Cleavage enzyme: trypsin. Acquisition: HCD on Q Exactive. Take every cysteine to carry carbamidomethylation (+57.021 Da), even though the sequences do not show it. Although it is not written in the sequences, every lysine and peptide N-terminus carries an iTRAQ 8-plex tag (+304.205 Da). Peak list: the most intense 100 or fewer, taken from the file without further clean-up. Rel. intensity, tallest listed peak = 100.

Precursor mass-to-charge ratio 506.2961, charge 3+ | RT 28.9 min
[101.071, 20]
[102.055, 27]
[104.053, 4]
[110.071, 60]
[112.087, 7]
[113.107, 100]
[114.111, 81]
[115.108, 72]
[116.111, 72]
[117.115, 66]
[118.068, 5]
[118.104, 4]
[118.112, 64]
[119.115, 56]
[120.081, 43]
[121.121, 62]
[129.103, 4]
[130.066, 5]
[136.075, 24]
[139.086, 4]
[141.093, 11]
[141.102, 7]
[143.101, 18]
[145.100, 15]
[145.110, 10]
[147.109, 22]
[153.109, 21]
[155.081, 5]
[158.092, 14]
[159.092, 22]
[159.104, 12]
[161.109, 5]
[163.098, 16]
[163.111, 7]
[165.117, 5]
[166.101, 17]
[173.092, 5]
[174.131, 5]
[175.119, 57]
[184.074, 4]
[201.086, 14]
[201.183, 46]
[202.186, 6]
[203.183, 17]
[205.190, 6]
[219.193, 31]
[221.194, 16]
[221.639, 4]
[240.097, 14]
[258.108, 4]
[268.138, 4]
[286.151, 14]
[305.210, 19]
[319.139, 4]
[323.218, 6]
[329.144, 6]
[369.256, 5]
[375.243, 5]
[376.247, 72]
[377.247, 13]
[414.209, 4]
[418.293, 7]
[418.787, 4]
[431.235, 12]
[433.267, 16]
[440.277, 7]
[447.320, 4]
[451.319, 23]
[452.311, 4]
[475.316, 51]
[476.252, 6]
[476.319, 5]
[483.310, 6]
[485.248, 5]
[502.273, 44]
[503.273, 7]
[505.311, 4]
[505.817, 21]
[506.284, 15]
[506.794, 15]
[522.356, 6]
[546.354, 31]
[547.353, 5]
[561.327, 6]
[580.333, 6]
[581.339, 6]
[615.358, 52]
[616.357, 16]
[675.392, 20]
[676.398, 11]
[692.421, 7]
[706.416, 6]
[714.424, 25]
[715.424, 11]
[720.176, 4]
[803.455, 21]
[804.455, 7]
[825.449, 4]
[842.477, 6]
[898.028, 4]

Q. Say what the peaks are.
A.
* 113.11 = reporter ion
* 114.11 = reporter ion
* 376.25 = b1
* 116.11 = reporter ion
* 115.11 = reporter ion
* 117.12 = reporter ion
* 118.11 = reporter ion
* 121.12 = reporter ion
* 175.12 = y1
* 119.12 = reporter ion
* 615.36 = y5
* 475.32 = b2
* 502.27 = y4
* 546.35 = b3
* 102.06 = immonium E
* 714.42 = y6
* 803.46 = b5
* 101.07 = immonium Q
* 675.39 = b4
* 305.21 = intact tag
* 616.36 = y5 iso1
* 158.09 = y1-17
* 286.15 = y2-17
* 377.25 = b1 iso1
* 431.24 = y3
* 676.40 = b4 iso1
* 715.42 = y6 iso1
* 804.46 = b5 iso1
* 112.09 = immonium R-17
* 503.27 = y4 iso1
* 842.48 = y7
* 329.14 = internal AEQ
* 547.35 = b3 iso1
* 485.25 = y4-17
* 476.32 = b2 iso1
* 825.45 = y7-17
* 447.32 = a2
* 414.21 = y3-17
* 118.10 = reporter ion

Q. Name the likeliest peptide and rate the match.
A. AVAEQVLAQQR
Posterior probability: 0.99
Alternative assignments: none in contention

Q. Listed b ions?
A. b1, b2, b3, b4 and b5.

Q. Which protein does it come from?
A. Uncharacterized protein (PCOR1329_LOCUS25247, A0ABN9S288, Prorocentrum cordatum), residues 144 to 154.

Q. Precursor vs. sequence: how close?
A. theoretical_mz=506.2965; error=-0.7 ppm.